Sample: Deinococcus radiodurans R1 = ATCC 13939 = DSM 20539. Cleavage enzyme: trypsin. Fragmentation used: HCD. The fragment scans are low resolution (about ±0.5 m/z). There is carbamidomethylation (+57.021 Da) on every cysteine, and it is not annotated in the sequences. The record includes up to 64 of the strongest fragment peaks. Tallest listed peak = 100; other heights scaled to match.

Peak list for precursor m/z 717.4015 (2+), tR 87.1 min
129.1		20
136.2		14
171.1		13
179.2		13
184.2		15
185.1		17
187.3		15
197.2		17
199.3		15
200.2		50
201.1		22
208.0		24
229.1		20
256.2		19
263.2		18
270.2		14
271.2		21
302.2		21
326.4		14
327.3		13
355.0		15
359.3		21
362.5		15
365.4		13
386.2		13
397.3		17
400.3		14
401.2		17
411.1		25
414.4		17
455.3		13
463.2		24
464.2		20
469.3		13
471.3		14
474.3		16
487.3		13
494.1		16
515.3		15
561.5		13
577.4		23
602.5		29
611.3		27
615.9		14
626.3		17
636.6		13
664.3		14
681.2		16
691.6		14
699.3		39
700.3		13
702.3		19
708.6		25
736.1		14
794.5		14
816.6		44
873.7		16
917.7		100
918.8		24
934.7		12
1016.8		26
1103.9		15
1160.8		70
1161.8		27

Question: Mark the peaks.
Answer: b3-H2O (256.2) | y2-NH3 (271.2) | b5-H2O (400.3) | y4 (515.3) | y5 (602.5) | prec-H2O++ (708.6) | y7 (816.6) | y8 (917.7) | y8 iso1 (918.8) | y9 (1016.8) | y10 (1103.9) | y11 (1160.8) | y11 iso1 (1161.8)

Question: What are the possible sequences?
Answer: SSVGSVTTLSNLLR (very strong)

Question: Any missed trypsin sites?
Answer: No, none.